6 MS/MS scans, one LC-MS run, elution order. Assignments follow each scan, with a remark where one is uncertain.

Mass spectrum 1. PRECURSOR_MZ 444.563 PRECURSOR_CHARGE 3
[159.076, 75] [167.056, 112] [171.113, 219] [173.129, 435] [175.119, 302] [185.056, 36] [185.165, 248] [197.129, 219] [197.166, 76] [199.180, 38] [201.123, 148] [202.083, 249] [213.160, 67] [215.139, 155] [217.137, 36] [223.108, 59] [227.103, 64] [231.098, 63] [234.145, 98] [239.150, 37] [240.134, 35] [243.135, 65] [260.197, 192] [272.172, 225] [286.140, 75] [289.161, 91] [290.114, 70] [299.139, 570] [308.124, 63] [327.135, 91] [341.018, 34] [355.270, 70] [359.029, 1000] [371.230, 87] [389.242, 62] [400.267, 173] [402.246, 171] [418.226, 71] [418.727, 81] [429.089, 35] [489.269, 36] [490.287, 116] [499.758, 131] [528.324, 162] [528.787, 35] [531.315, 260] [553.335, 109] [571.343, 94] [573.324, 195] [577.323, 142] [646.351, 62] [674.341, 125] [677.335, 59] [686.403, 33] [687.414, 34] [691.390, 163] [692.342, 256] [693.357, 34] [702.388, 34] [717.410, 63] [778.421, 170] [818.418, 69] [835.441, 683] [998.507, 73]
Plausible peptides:
- GLYYGSYQKPR | confident, 99%
Molecular formula: C62H90N16O17
Order not fixed by the main ion series: G1-L2
Interpreted peaks:
ion	m/z
y1	175.119
y2	272.172
y3	400.267
y4	528.324
y5	691.390
y6	778.421
y7	835.441
y7^2+	418.226
y8	998.507
y8^2+	499.758
b2	171.113
y7-NH3	818.418
internal-YGS-H2O	290.114
internal-YGS	308.124

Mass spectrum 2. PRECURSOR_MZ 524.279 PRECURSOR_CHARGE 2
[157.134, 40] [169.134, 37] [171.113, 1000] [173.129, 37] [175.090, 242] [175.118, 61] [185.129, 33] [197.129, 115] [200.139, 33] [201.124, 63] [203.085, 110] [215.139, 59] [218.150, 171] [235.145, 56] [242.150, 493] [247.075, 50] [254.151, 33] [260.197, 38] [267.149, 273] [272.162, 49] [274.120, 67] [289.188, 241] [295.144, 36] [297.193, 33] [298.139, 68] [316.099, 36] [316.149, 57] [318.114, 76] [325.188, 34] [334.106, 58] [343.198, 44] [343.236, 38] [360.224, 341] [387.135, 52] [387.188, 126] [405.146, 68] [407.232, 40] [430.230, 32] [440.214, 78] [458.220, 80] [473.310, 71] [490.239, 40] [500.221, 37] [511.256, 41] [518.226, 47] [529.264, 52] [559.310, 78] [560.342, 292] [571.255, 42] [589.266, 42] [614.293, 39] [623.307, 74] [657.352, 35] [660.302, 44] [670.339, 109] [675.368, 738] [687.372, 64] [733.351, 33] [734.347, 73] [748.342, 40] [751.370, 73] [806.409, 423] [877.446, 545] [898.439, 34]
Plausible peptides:
- GLAMDSIAAAK | confident, 99%
Molecular formula: C44H78N12O15S
Order not fixed by the main ion series: G1-L2, A10-K11
Interpreted peaks:
ion	m/z
y2	218.150
y3	289.188
y4	360.224
y5	473.310
y6	560.342
y7	675.368
y8	806.409
y9	877.446
b2	171.113
b3	242.150
y2-H2O	200.139
y2-NH3	201.124
y3-NH3	272.162
y4-NH3	343.198
y7-H2O	657.352
internal-LA-CO	157.134
internal-AM-CO	175.090
internal-LA	185.129
internal-AM	203.085
internal-MD	247.075
internal-DSI-H2O	298.139
internal-MDS-H2O	316.099
internal-DSI	316.149
internal-AMD	318.114
internal-MDS	334.106
internal-DSIA	387.188
internal-AMDS	405.146

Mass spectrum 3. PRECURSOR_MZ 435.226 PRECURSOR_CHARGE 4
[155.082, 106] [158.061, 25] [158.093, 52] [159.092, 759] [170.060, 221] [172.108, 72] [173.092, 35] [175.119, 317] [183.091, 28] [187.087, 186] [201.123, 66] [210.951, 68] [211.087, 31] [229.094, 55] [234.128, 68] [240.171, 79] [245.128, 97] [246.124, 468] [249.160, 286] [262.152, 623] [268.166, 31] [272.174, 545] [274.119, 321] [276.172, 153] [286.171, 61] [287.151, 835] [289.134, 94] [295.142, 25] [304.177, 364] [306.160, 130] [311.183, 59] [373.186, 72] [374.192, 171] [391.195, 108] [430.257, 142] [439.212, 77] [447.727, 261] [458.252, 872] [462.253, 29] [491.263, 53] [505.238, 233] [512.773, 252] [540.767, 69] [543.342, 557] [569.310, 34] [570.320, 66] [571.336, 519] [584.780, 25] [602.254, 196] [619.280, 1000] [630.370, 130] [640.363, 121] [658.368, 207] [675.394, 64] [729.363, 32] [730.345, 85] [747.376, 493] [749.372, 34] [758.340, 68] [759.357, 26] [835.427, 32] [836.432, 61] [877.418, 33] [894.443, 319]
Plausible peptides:
- FRPGLSWFKNNESR | confident, 99%
Molecular formula: C79H116N24O21
Order not fixed by the main ion series: F1-R2, P3-G4
Interpreted peaks:
ion	m/z
y1	175.119
y2	262.152
y3	391.195
y4	505.238
y5	619.280
y6	747.376
y6^2+	374.192
y7	894.443
y7^2+	447.727
y8^2+	540.767
b2	304.177
b4	458.252
b5	571.336
b5^2+	286.171
b6	658.368
y1-NH3	158.093
y2-NH3	245.128
y3-H2O	373.186
y5-NH3	602.254
y6-H2O	729.363
y6-NH3	730.345
y7-NH3	877.418
y7-NH3^2+	439.212
b2-NH3	287.151
b6-H2O	640.363
a4	430.257
a5	543.342
a6	630.370
internal-PG	155.082
internal-LS	201.123
internal-NN	229.094
internal-SW-CO	246.124
internal-PGL	268.166
internal-SW	274.119
internal-FK	276.172
internal-RPG	311.183
internal-WFK	462.253
imm W	159.092

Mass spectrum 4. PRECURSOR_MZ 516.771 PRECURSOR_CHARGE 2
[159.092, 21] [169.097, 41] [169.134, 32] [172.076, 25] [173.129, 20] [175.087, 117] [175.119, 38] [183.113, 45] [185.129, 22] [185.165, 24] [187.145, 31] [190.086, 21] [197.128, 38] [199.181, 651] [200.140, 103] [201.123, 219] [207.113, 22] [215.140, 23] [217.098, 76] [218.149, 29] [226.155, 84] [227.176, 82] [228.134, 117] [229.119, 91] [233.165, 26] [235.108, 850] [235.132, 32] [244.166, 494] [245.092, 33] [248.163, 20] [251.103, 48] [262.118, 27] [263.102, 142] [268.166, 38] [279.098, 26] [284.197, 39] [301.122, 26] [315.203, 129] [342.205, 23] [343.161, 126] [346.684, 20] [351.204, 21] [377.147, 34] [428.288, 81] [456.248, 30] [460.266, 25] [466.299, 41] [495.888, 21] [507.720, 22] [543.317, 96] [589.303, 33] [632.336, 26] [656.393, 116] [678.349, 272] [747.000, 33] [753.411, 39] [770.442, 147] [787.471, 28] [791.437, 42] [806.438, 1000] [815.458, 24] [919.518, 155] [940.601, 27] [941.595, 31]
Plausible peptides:
- DFNIDLAPK | confident, 99%
Molecular formula: C47H73N11O15
Order not fixed by the main ion series: D1-F2, P8-K9
Interpreted peaks:
ion	m/z
y2	244.166
y3	315.203
y4	428.288
y5	543.317
y6	656.393
y7	770.442
b2	263.102
b3	377.147
y2-H2O	226.155
y7-NH3	753.411
b2-H2O	245.092
a2	235.108
internal-IDL	342.205
internal-NID	343.161
internal-NIDL	456.248

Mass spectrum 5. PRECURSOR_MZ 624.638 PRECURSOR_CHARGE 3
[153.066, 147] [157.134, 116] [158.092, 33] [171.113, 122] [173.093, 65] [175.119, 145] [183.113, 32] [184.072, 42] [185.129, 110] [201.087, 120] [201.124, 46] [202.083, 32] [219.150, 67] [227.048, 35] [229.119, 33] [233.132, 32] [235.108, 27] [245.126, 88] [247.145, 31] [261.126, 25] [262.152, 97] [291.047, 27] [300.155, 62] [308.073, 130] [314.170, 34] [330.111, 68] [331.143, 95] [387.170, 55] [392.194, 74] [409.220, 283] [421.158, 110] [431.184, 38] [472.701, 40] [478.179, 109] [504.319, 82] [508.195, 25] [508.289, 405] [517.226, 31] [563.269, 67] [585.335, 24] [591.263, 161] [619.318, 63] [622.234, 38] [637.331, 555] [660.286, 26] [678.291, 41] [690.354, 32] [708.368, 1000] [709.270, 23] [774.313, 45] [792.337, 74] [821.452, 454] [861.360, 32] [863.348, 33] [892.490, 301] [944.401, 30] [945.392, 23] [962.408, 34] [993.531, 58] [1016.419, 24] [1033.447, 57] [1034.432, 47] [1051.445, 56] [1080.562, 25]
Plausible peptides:
- AVC[Carbamidomethyl]MISNSTAISEVFSR | probable, 90%
Molecular formula: C78H130N22O27S2
Order not fixed by the main ion series: A1-V2, M4-S12
Interpreted peaks:
ion	m/z
y1	175.119
y2	262.152
y3	409.220
y4	508.289
y5	637.331
b2	171.113
b3	331.143
y1-NH3	158.092
y2-NH3	245.126
y3-NH3	392.194
y5-H2O	619.318

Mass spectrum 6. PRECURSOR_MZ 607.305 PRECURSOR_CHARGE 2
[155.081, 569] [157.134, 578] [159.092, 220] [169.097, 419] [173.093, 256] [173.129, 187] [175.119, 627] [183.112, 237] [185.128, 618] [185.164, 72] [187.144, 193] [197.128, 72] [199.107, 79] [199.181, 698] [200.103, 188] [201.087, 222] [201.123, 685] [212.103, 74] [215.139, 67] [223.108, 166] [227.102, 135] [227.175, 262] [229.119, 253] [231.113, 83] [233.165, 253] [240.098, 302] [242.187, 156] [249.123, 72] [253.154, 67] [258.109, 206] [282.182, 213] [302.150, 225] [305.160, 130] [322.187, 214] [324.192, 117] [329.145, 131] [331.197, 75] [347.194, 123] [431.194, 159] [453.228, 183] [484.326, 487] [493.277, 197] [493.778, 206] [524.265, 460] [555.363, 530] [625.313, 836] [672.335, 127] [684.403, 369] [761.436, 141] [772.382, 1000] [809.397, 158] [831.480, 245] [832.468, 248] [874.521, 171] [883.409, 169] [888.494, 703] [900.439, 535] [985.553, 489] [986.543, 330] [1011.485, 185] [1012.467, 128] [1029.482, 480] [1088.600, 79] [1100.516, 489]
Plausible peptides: not identified

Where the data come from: Proteins were cut into peptides with trypsin. Fragmentation was carried out by HCD, with Q Exactive as the instrument.